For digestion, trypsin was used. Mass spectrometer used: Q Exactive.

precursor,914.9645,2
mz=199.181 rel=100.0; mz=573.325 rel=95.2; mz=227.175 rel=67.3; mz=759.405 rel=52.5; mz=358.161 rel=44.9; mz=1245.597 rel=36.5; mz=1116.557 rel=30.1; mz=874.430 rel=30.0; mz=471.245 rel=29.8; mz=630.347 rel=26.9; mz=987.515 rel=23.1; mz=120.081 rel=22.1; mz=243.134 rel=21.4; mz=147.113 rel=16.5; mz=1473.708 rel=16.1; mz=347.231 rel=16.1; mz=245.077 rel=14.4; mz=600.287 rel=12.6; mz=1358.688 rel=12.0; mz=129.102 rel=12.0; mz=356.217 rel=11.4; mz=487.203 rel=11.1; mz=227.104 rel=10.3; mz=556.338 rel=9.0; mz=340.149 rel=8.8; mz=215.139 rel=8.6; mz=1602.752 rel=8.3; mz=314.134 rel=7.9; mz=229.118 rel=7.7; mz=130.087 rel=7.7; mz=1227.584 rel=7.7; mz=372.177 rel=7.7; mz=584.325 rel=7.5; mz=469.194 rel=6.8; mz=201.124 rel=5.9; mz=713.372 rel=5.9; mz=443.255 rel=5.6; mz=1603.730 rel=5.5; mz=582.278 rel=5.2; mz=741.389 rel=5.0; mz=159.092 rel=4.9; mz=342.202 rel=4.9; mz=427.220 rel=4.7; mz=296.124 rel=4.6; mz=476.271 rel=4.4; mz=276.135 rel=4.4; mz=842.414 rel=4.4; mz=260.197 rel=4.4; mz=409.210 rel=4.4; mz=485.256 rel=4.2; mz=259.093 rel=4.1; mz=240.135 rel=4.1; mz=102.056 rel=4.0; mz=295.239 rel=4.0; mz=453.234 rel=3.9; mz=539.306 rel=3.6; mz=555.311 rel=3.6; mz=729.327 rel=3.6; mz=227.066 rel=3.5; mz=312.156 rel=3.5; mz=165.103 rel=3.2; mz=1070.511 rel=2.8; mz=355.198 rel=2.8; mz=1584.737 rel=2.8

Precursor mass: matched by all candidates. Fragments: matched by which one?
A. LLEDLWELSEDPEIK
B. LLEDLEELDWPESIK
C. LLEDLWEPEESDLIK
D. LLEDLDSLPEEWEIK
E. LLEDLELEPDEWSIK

B = LLEDLEELDWPESIK. Counting the matched b and y ions gives 10 for A, 19 for B, 10 for C, 10 for D and 14 for E.

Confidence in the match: 99%
Ion assignments:
m/z 147.113: y1
m/z 260.197: y2
m/z 347.231: y3
m/z 476.271: y4
m/z 573.325: y5
m/z 759.405: y6
m/z 874.430: y7
m/z 987.515: y8
m/z 1116.557: y9
m/z 1245.597: y10
m/z 1358.688: y11
m/z 1473.708: y12
m/z 1602.752: y13
m/z 227.175: b2
m/z 356.217: b3
m/z 471.245: b4
m/z 584.325: b5
m/z 713.372: b6
m/z 842.414: b7
m/z 129.102: y1-H2O
m/z 130.087: y1-NH3
m/z 555.311: y5-H2O
m/z 741.389: y6-H2O
m/z 485.256: y8-H2O 2+
m/z 1227.584: y10-H2O
m/z 1584.737: y13-H2O
m/z 453.234: b4-H2O
m/z 199.181: a2
m/z 556.338: a5
m/z 201.124: int. SI
m/z 215.139: int. LE-CO
m/z 227.066: int. ED-H2O
m/z 227.104: int. PE
m/z 229.118: int. DL
m/z 243.134: int. LE
m/z 245.077: int. ED
m/z 259.093: int. EE
m/z 296.124: int. PES-H2O
m/z 314.134: int. PES
m/z 340.149: int. LED-H2O
m/z 358.161: int. LED
m/z 372.177: int. LEE
m/z 427.220: int. PESI
m/z 487.203: int. EDLE
m/z 102.056: E immonium
m/z 159.092: W immonium